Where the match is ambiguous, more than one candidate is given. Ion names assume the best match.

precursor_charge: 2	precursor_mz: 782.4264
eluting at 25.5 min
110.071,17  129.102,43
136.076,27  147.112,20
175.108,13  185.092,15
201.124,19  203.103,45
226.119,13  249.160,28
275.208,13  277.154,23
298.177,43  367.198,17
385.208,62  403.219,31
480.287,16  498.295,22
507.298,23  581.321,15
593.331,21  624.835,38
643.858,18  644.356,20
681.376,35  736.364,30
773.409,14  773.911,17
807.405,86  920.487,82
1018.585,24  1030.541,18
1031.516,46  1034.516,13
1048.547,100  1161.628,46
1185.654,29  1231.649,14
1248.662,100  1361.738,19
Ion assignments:
  147.11 y1 +K
  275.21 y2 +K
  507.30 y4 +TM
  736.36 y6 +ND
  807.41 y7 +A
  920.49 y8 +L
  1048.55 y9 +Q
  1161.63 y10 +I
  581.32 y10^2
  1248.66 y11 +S
  624.84 y11^2
  1361.74 y12 +I
  681.38 y12^2
  203.10 b2 +TT
  403.22 b4 +IS
  644.36 b6 +IQ
  129.10 y1-H2O
  1030.54 y9-H2O
  1031.52 y9-NH3
  1231.65 y11-NH3
  185.09 b2-H2O
  298.18 b3-H2O
  385.21 b4-H2O
  498.30 b5-H2O
  175.11 a2
  773.41 precursor-H2O^2
  773.91 precursor-NH3^2
  201.12 int. IS
Best hit: TTISIQLANDTMKK (99%)
Molecular formula: C66H118N18O23S | Theoretical neutral mass: 1562.8338 Da | Error: +2.8 ppm | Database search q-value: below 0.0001 | Protein: DNA polymerase III subunit gamma/tau (dnaX, F0RIP5) | Observed mass: 1562.838 Da | Order not fixed by the main ion series: N9-D10, T11-M12

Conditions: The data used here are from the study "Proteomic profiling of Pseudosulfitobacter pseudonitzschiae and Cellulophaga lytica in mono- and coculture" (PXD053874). The study covers Cellulophaga lytica and Pseudosulfitobacter pseudonitzschiae. Experimental condition: material: cells from agar colonies; medium: RMAR agar (1.2% agar). Enzyme used for proteolysis: trypsin. The mass spectrometer used was Orbitrap Exploris 480, with HCD as the fragmentation method.